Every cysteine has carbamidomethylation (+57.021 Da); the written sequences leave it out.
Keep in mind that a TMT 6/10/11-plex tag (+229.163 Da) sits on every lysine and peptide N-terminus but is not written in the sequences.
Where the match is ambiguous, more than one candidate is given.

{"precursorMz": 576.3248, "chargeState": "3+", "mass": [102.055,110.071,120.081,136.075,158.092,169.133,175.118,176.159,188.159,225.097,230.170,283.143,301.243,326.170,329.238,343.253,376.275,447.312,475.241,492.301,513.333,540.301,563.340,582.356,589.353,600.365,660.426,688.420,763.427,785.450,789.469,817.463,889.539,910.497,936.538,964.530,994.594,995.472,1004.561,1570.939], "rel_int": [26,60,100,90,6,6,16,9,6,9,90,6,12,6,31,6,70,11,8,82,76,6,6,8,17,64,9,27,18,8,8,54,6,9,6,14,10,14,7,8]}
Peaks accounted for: 376.275 is y(1); 513.333 is y(2); 600.365 is y(3); 763.427 is y(4); 910.497 is y(5); 329.238 is b(1); 492.301 is b(2); 589.353 is b(3); 688.420 is b(4); 817.463 is b(5); 964.530 is b(6); 582.356 is y(3)-H2O; 301.243 is a(1); 660.426 is a(4); 789.469 is a(5); 936.538 is a(6); 225.097 is int. SH; 326.170 is int. PVE; 102.055 is imm E; 110.071 is imm H; 120.081 is imm F; 136.075 is imm Y; 230.170 is whole tag
Best candidate: VYPVEFYSHK (confidence 99%)
Modifications: only the fixed ones; Molecular formula: C78[13C]8H125N15[15N]2O20; Error: +1.7 ppm; Explained intensity: 86%; Bond coverage: 9 of 9; Protein: F5/8 type C domain-containing protein (NEMVEDRAFT_v1g129689, A7SS88); Position in protein: 256-265; Measured neutral mass: 1725.953 Da; Residues whose order the peaks leave open: none

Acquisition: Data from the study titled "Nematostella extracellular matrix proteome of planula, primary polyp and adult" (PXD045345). The sample was prepared from Nematostella vectensis. Sample details: material: decellularized mesoglea (extracellular matrix). Enzyme: trypsin. The data come from Q Exactive.